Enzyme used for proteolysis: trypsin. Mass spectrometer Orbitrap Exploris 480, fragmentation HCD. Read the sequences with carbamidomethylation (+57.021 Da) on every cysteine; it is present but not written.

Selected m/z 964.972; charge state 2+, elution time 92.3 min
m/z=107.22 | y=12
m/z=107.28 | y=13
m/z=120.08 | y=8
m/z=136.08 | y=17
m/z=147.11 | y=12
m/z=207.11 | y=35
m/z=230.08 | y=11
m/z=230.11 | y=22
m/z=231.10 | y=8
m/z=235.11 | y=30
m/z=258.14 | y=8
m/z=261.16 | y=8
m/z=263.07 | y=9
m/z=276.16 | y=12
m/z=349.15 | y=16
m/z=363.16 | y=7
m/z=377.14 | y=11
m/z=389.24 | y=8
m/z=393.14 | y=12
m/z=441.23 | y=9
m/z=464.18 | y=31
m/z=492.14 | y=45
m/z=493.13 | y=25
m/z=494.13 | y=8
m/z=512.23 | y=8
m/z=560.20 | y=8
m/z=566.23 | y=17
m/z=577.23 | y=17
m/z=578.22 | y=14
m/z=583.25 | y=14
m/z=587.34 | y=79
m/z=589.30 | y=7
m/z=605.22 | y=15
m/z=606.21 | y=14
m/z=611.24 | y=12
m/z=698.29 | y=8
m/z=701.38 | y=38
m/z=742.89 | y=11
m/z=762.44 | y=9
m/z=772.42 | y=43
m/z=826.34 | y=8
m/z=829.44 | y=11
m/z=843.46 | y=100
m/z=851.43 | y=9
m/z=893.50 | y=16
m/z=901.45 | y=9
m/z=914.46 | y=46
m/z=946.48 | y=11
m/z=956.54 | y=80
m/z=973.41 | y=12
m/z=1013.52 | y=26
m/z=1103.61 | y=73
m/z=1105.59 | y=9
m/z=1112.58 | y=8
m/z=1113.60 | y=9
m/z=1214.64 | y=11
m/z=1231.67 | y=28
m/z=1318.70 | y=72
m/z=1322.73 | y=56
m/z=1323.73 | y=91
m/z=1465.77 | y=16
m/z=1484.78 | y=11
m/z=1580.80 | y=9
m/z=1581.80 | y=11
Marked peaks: 147.11: y1; 276.16: y2; 389.24: y3; 587.34: y5; 701.38: y6; 772.42: y7; 843.46: y8; 956.54: y9; 1103.61: y10; 1231.67: y11; 1318.70: y12; 1465.77: y13; 1580.80: y14; 235.11: b2; 349.15: b3; 464.18: b4; 611.24: b5; 826.34: b7; 973.41: b8; 258.14: y2-18; 1214.64: y11-17; 207.11: a2; 583.25: a5; 230.08: internal-ND; 261.16: internal-FI; 363.16: internal-FSQ; 377.14: internal-NDF; 393.14: internal-YND; 441.23: internal-PTLE; 120.08: imm. F; 136.08: imm. Y; 1581.80: y14 isotope
Putative IDs:
  AYNDFSQFIAANPTLEK 99%
Formula: C88H129N21O28
Stretches of unproven order: A1-Y2, P13-T14
Likely interfering peptide: M(ox)DNDIPLVVPEVNAADAK (2+, m/z 963.98): 263.07: b2; 492.14: b4; 605.22: b5; 914.46: y9; 1013.52: y10; 1322.73: y13